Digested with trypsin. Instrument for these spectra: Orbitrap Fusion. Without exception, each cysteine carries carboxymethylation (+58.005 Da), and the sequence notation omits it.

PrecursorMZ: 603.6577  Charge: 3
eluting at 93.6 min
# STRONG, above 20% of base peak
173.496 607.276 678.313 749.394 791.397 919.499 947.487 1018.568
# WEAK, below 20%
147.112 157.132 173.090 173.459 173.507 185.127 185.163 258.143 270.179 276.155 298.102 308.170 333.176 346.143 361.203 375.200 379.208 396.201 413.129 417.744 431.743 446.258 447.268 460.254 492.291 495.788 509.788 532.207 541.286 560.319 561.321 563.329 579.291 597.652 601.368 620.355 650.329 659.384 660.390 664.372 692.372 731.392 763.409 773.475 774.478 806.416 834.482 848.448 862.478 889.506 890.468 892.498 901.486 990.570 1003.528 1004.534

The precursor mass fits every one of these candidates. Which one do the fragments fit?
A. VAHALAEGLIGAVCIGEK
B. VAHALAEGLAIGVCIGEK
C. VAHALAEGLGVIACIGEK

Best fit: C
Matched b and y ions by option: 15 for A, 15 for B and 23 for C.

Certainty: 99%
Interpreted peaks: {"147.112": "y1", "157.132": "internal AL-CO", "185.127": "internal AL", "258.143": "y2-H2O", "270.179": "internal LGV", "276.155": "y2", "308.170": "b3", "333.176": "y3", "346.143": "internal IAC", "375.200": "b8++", "379.208": "b4", "396.201": "y7++", "431.743": "b9++", "446.258": "y4", "460.254": "b10++", "492.291": "b5", "509.788": "b11++", "563.329": "b6", "597.652": "p-H2O+++", "607.276": "y5", "650.329": "y13-H2O++", "678.313": "y6", "692.372": "b7", "749.394": "b8", "791.397": "y7", "834.482": "a9", "862.478": "b9", "890.468": "y8", "901.486": "b10-H2O", "919.499": "b10", "947.487": "y9", "990.570": "a11", "1018.568": "b11"}